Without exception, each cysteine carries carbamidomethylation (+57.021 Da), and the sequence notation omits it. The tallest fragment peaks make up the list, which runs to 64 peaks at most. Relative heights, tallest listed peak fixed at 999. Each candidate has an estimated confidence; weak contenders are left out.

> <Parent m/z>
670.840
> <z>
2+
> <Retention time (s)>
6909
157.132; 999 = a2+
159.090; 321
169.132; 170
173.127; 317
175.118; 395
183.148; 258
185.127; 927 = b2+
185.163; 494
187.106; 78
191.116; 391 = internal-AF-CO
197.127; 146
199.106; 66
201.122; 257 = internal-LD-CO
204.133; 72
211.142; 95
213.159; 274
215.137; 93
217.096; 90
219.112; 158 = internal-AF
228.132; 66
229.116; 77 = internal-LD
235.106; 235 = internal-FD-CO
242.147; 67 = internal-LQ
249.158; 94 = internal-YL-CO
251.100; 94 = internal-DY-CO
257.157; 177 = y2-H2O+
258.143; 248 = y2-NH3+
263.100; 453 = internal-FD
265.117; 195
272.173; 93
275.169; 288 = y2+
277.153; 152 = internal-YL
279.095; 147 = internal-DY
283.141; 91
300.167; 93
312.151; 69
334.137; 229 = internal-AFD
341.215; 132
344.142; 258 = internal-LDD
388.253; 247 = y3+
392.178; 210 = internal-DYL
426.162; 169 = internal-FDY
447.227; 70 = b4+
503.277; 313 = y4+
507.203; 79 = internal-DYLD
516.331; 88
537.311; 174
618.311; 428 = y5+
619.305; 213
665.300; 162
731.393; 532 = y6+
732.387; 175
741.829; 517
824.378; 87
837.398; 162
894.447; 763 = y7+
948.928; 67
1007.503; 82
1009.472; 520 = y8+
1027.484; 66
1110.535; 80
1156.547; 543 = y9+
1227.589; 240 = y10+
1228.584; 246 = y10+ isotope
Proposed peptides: {"LAFDYLDDLQK": "99%"}
PTMs: none; Theoretical neutral mass: 1339.6660 Da; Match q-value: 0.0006; Observed mass: 1339.665 Da; Stretches of unproven order: Q10-K11

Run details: Enzymatic digestion was performed using trypsin. The mass spectrometer used was Q Exactive, with HCD as the fragmentation method.